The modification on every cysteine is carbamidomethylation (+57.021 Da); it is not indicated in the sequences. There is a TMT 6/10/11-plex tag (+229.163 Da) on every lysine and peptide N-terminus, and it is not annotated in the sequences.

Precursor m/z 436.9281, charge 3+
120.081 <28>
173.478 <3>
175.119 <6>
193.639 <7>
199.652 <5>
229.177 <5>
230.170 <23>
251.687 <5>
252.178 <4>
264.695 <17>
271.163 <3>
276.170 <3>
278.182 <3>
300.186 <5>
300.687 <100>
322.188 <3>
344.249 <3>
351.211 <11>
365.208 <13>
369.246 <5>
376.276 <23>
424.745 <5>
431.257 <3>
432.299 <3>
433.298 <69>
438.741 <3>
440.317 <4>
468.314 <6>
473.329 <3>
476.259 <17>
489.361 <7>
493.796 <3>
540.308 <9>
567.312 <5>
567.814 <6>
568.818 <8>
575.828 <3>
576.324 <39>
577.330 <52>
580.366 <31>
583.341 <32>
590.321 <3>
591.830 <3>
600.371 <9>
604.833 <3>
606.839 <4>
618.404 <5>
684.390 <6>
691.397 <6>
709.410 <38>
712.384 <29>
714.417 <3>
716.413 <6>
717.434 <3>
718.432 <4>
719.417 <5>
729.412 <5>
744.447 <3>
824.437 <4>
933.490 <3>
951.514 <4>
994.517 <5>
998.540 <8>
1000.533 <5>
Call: RVDEFGK
ID confidence: 0.99
Alternative assignments: n/a
PTMs: only the fixed ones; Elemental formula: C53[13C]8H99N13[15N]2O16; Theoretical neutral mass: 1307.7603 Da; Cleavages seen: 6 of 6; From protein: C-type lectin domain-containing protein (CHLRE_01g002861v5, A0A2K3E4Z2); Protein positions: 1433-1439; Neutral mass: 1307.762 Da; Order taken from the database: none
Annotated peaks: Imm-F 120.081; b1(2+) 193.639; intact tag 230.170; b3(2+) 300.687; b4(2+) 365.208; y1 376.276; p-17(3+) 431.257; y2 433.298; b5(2+) 438.741; b2-17 468.314; y3 580.366; b3-17 583.341; b3 600.371; y4-18 691.397; y4 709.410; b4-17 712.384; b4 729.412; y5 824.437

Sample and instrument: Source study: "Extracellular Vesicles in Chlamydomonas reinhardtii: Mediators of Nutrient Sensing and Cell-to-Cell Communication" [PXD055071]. Organism of origin: Chlamydomonas reinhardtii. Sample conditions: material: extracellular vesicles from culture medium. Proteolysis: trypsin. MS instrument: Orbitrap Fusion | fragmentation: HCD.